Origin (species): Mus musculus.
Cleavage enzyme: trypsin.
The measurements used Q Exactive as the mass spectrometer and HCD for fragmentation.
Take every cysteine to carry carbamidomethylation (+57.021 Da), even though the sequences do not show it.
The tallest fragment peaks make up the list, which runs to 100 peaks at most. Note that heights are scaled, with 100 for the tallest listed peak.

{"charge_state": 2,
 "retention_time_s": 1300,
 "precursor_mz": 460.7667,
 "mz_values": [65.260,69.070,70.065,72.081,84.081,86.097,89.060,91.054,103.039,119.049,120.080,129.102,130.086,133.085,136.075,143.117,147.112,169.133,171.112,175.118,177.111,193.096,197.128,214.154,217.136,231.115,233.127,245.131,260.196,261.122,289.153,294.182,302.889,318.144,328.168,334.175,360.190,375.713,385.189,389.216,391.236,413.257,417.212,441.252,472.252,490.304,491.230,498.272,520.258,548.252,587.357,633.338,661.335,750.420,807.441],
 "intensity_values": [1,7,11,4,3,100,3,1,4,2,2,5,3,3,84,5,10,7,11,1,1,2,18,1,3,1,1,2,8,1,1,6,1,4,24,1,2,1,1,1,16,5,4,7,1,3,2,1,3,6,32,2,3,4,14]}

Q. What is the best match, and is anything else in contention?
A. IGYPVMIK
Conf.: high

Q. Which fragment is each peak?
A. [(70.07, "immonium P"), (72.08, "immonium V"), (84.08, "immonium K-17"), (86.10, "immonium L/I"), (129.10, "y1-18"), (130.09, "y1-17"), (136.08, "immonium Y"), (143.12, "a2"), (147.11, "y1"), (169.13, "internal PV-28"), (171.11, "b2"), (197.13, "internal PV"), (217.14, "internal MI-28"), (231.12, "internal VM"), (233.13, "internal YP-28"), (245.13, "internal MI"), (260.20, "y2"), (261.12, "internal YP"), (294.18, "y5(2+)"), (318.14, "internal GYP"), (328.17, "internal PVM"), (334.18, "b3"), (360.19, "internal YPV"), (375.71, "y6(2+)"), (391.24, "y3"), (417.21, "internal GYPV"), (441.25, "internal PVMI"), (490.30, "y4"), (491.23, "internal YPVM"), (587.36, "y5"), (633.34, "a6"), (661.34, "b6"), (750.42, "y6"), (807.44, "y7")]

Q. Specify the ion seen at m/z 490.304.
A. mz=490.304; ion=y4; description=the last 4 residues (VMIK), charge 1+

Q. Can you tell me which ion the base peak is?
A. The peak at m/z 86.097 is immonium L/I: the immonium ion of leucine or isoleucine.